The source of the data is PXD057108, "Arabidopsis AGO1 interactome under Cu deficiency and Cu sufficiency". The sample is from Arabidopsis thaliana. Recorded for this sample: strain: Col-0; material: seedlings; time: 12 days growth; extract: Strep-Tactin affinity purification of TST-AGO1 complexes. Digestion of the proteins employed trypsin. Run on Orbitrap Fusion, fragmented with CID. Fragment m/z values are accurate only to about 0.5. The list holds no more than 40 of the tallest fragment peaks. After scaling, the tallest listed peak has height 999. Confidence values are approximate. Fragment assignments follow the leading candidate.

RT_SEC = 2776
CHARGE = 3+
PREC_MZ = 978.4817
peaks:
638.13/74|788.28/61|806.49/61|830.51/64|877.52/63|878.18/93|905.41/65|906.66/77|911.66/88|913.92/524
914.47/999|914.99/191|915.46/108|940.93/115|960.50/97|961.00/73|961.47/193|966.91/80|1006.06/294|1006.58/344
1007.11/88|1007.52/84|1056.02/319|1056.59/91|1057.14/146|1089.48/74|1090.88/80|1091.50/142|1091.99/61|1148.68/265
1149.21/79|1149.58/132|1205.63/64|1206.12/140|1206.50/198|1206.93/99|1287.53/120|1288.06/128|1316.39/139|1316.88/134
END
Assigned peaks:
- y17^2, 914.47
- y19^2, 1006.58
- y20^2, 1056.02
- y21^2, 1091.50
- y22^2, 1148.68
- y23^2, 1206.50
- y24^2, 1288.06
- y25^2, 1316.39
- y26^3, 911.66
- b12-NH3, 1089.48
Top candidate: GGSTGYDNAVALPAGGRGDEEELVKEN(+0.98)VK
Confidence in the match: 30%
Lower-ranked matches: GGSTGYDNAVALPAGGR(+0.98)GDEEELVKENVK (5%); something else (65%)